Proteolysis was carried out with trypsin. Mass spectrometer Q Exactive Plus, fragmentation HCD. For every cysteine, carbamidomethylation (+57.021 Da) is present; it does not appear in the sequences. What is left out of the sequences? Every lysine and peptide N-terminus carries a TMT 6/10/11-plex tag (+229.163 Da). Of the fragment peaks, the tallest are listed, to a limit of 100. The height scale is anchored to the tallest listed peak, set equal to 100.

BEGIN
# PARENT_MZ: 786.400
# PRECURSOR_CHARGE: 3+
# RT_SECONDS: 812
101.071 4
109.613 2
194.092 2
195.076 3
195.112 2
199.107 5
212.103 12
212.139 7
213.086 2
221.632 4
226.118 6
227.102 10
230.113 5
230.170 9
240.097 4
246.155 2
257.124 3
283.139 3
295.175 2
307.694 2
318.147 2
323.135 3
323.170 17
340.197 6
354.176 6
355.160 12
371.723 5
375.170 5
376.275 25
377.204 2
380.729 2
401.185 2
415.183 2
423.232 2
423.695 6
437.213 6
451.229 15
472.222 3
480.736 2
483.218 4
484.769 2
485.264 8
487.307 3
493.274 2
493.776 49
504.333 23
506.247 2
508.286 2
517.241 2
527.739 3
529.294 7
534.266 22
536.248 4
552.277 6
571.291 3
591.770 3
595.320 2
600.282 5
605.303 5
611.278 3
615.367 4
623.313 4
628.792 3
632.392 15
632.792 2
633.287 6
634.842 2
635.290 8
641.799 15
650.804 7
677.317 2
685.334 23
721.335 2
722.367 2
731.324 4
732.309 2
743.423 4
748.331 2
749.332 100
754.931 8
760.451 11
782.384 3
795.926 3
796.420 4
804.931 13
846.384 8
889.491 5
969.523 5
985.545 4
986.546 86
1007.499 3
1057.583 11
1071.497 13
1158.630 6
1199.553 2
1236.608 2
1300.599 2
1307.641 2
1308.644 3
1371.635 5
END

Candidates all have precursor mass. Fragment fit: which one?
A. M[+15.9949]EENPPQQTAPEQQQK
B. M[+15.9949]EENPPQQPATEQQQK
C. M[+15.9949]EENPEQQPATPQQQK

A

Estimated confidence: 0.99
Marked peaks: imm Q = 101.07, PP internal = 195.11, PE-CO internal = 199.11, NP internal = 212.10, PQ internal = 226.12, PE internal = 227.10, QT internal = 230.11, cleaved tag = 230.17, QQ internal = 257.12, PPQ internal = 323.17, PQQ internal = 354.18, PEQ internal = 355.16, y1 = 376.28, b1 = 377.20, y4^2 = 380.73, NPPQ internal = 437.21, PPQQ internal = 451.23, PEQQ internal = 483.22, y6-H2O^2 = 484.77, y6-NH3^2 = 485.26, y2-NH3 = 487.31, y6^2 = 493.78, y2 = 504.33, b2 = 506.25, y7^2 = 529.29, PPQQT internal = 552.28, b3-CH4SO = 571.29, PEQQQ internal = 611.28, y3-NH3 = 615.37, PPQQTA internal = 623.31, y3 = 632.39, y9-H2O^2 = 634.84, b3 = 635.29, b4-CH4SO = 685.33, a4 = 721.34, b4-H2O = 731.32, b4-NH3 = 732.31, y4-NH3 = 743.42, b4 = 749.33, y4 = 760.45, b5-CH4SO = 782.38, y12-H2O^2 = 795.93, y12-NH3^2 = 796.42, y12^2 = 804.93, b5 = 846.38, y5 = 889.49, y6-NH3 = 969.52, y6 = 986.55, b7-CH4SO = 1007.50, y7 = 1057.58, b7 = 1071.50, y8 = 1158.63, b8 = 1199.55, b9-CH4SO = 1236.61, b9 = 1300.60, b10-CH4SO = 1307.64, b10-CH4SO iso1 = 1308.64, b10 = 1371.64